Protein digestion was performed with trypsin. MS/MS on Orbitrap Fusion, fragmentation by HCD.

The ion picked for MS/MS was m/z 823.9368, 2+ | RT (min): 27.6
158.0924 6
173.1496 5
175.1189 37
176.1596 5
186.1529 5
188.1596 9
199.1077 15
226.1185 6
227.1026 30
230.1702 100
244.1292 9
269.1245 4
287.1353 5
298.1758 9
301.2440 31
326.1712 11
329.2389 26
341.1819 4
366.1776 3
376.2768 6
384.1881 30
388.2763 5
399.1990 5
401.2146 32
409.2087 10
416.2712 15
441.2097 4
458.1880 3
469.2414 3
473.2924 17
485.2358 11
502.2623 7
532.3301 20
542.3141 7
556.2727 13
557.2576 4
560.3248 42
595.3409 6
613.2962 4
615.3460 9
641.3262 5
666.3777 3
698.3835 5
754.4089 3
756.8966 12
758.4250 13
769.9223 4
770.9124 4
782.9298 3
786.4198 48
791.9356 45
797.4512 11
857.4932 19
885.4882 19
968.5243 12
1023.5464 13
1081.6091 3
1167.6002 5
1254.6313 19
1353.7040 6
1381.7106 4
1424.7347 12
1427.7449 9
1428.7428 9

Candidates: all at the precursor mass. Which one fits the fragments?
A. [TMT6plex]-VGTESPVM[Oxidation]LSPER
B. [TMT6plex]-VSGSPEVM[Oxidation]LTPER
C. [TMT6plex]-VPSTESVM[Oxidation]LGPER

Answer: B

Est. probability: 99%
Fragment annotation: y1-NH3 at 158.09, y1 at 175.12, int TP at 199.11, int PE at 227.10, cleaved tag at 230.17, y2-NH3 at 287.14, a1 at 301.24, int PEV at 326.17, b1 at 329.24, y3-NH3 at 384.19, a2 at 388.28, y3 at 401.21, b2 at 416.27, b3 at 473.29, y4-NH3 at 485.24, y4 at 502.26, a4 at 532.33, b4-H2O at 542.31, b4 at 560.32, y5 at 615.35, y6-CH4SO at 698.38, a6 at 758.43, b6 at 786.42, prec-CH4SO²⁺ at 791.94, y7-CH4SO at 797.45, a7 at 857.49, b7 at 885.49, b8-CH4SO at 968.52, y9-CH4SO at 1023.55, b9-CH4SO at 1081.61, y11-CH4SO at 1167.60, y12-CH4SO at 1254.63